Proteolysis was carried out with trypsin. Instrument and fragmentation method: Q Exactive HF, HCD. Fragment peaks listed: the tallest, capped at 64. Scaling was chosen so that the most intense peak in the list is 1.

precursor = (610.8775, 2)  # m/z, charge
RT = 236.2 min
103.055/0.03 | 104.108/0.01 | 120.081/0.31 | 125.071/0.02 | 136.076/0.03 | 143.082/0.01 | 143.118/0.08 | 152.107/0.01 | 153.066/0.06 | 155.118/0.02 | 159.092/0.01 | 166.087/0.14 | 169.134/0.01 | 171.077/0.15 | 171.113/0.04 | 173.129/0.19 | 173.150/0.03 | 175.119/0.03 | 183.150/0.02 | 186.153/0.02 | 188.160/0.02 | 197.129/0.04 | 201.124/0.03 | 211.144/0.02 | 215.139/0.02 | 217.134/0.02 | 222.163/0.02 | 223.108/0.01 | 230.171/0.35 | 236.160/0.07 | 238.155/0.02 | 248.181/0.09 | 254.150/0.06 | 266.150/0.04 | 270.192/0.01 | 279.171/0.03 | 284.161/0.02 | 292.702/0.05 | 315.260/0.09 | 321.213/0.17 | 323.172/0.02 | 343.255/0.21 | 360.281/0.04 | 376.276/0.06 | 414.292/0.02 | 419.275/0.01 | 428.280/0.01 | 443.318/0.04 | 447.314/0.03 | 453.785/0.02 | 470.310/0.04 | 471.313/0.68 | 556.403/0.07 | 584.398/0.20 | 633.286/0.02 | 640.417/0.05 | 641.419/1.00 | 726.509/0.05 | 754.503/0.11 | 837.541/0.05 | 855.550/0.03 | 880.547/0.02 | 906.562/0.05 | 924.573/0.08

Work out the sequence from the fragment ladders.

The precursor's neutral mass is 1219.740 Da, given m/z 610.8775 and charge 2+.

b series | from N-terminus | start H+ (1.007):
b1 343.255: +342.248 = L/I with the terminal +229.16
b2 471.313: +128.058 = Q
b3 584.398: +113.085 = L/I
b4 641.419: +57.021 = G
b5 754.503: +113.084 = L/I
b6 855.550: +101.047 = T
From the end of the b ladder to the whole peptide (MH+, less water): 347.19 = an open gap

Combined: (+229.16)-LQLGLT[347.19 Da]. These steps give only the mass of each gap. Each L may be isoleucine.

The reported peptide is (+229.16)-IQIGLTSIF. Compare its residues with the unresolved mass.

- SIF: calculated 347.185, observed 347.19
The whole peptide comes to 1219.738 Da, against 1219.740 measured.

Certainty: 99%
Peaks accounted for: y1 at 166.087, y2 at 279.171, b1 at 343.255, b2 at 471.313, b3 at 584.398, b4 at 641.419, b5 at 754.503, b6 at 855.550, b6-H2O at 837.541, b7-H2O at 924.573, a1 at 315.260, a2 at 443.318, a3 at 556.403, a5 at 726.509, internal IG-CO at 143.118, internal IG at 171.113, internal SI-CO at 173.129, internal LT-H2O at 197.129, internal SI at 201.124, internal LT at 215.139, F immonium at 120.081, intact tag at 230.171